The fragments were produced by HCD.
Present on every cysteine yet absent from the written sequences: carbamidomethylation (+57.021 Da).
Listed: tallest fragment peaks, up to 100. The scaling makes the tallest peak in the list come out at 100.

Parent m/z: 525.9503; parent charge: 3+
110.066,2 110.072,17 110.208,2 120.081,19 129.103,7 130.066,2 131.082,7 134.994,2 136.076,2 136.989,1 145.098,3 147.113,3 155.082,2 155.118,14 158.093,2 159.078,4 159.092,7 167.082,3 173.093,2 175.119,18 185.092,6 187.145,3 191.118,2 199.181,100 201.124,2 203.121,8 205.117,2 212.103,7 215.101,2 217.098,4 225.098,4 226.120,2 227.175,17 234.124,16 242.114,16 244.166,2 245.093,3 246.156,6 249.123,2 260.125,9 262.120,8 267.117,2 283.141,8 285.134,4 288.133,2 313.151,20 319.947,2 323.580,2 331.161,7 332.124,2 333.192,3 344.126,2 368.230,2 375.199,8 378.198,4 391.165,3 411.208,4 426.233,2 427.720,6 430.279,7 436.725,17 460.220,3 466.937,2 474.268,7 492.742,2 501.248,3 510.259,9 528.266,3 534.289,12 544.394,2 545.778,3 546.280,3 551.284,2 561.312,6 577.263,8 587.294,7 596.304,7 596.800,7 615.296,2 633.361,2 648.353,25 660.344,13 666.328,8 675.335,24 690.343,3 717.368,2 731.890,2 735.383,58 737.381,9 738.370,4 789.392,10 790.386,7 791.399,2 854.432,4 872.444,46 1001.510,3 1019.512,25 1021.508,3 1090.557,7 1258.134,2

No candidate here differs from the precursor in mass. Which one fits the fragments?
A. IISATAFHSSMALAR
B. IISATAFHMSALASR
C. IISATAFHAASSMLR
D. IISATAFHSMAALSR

Option: A; peptide: IISATAFHSSMALAR. Matches (b and y ions) = 15 for A, 13 for B, 12 for C and 13 for D.

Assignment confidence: very strong, 99%
What each peak is: {"199.18": "a2", "735.38": "y7", "872.44": "y8", "1019.51": "y9", "648.35": "y6", "675.34": "y13++", "120.08": "immonium F", "175.12": "y1", "110.07": "immonium H", "227.18": "b2", "436.73": "y8++", "242.11": "internal SAT-H2O", "260.13": "internal SAT", "510.26": "y9++", "666.33": "y13-H2O++", "430.28": "y4", "596.80": "y11++ iso1", "596.30": "y11++", "131.08": "internal SA-CO", "331.16": "internal SATA", "587.29": "y11-H2O++", "1090.56": "y10", "427.72": "y8-H2O++", "561.31": "y5", "246.16": "y2", "854.43": "y8-H2O", "159.08": "internal SA", "225.10": "internal HS", "285.13": "internal FH", "1001.51": "y9-H2O", "145.10": "internal AT-CO", "546.28": "y10++ iso1", "501.25": "y9-H2O++", "545.78": "y10++", "717.37": "y7-H2O", "155.08": "internal AT-H2O", "158.09": "y1-NH3", "173.09": "internal AT", "201.12": "internal IS"}